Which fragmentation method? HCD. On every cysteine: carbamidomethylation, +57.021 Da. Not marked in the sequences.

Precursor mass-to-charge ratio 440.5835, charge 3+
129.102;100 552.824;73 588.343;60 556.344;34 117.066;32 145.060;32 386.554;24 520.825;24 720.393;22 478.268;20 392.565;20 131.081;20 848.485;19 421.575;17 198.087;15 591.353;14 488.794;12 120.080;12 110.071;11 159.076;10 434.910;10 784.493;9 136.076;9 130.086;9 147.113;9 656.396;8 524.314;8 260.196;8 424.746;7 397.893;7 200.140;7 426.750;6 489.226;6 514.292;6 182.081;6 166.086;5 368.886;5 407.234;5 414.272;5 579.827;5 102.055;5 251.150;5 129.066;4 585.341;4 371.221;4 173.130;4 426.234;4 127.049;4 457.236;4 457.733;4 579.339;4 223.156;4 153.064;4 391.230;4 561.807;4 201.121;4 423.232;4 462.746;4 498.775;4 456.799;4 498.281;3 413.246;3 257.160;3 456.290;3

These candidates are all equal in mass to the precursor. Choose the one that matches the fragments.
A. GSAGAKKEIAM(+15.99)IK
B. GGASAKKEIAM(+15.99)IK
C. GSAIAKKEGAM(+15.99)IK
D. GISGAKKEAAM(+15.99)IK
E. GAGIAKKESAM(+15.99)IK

Select A (GSAGAKKEIAM(+15.99)IK).

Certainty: very high
Matched peaks:
102.055: imm E
117.066: a2
127.049: b2-H2O
129.066: int. AG
129.102: y1-H2O
130.086: y1-NH3
131.081: int. SA-CO
145.060: b2
147.113: y1
159.076: int. SA
198.087: b3-H2O
200.140: int. AK
257.160: int. GAK
260.196: y2
368.886: y10 3+
392.565: y11 3+
407.234: y3
414.272: y4-CH4SO
421.575: y12 3+
424.746: y7 2+
434.910: prec-NH3 3+
456.799: y8-CH4SO 2+
478.268: y4
488.794: y8 2+
520.825: y10-CH4SO 2+
524.314: y9 2+
552.824: y10 2+
556.344: y11-CH4SO 2+
579.339: y11-H2O 2+
579.827: y11-NH3 2+
588.343: y11 2+
591.353: y5
656.396: y6-CH4SO
720.393: y6
784.493: y7-CH4SO
848.485: y7